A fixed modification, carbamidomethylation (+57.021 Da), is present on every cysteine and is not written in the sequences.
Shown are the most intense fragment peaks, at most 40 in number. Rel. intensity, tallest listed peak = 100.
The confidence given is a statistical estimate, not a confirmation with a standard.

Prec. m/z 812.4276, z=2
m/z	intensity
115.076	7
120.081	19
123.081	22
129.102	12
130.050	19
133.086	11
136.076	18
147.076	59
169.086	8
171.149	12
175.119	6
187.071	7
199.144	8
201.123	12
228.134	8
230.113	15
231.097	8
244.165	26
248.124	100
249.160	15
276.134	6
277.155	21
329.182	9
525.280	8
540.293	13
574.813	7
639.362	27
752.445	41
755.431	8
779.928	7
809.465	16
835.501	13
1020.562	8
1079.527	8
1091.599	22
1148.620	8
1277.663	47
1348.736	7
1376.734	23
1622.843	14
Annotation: y(1) at 147.076, y(2) at 248.124, b(2) at 199.144, b(5) at 540.293, b(6) at 639.362, b(7) at 752.445, b(8) at 809.465, b(10) at 1020.562, b(11) at 1091.599, b(12) at 1148.620, b(12)²⁺ at 574.813, b(13) at 1277.663, b(14) at 1376.734, y(1)-NH3 at 130.050, y(2)-H2O at 230.113, y(2)-NH3 at 231.097, y(3)-H2O at 329.182, a(2) at 171.149, a(14) at 1348.736, int GE at 187.071, int VT at 201.123, Imm-F at 120.081
Proposed peptide: VVGFHVLGPNAGEVTQ
Assignment confidence: 99%
Formula: C73H114N20O22
Monoisotopic mass: 1622.8417 Da
Error: -0.6 ppm
Matched intensity: 69%
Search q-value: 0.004
Protein match: Thioredoxin reductase 1, cytoplasmic (TXNRD1, Q16881)
Protein positions: 585-600
Measured neutral mass: 1622.841 Da
Residues the ladder does not order: G3-H5, P9-N10

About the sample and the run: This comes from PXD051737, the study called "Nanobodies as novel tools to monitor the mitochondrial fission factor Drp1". The sample was sourced from Homo sapiens. The sample: strain: U2OS; material: cell lysate pull-down (bound fraction); extract: nanotrap immunoprecipitation. Protease: trypsin. Analysis was carried out on Q Exactive HF. Peaks come from MaxQuant's processed lists, in which most multiply charged fragments are given as 1+.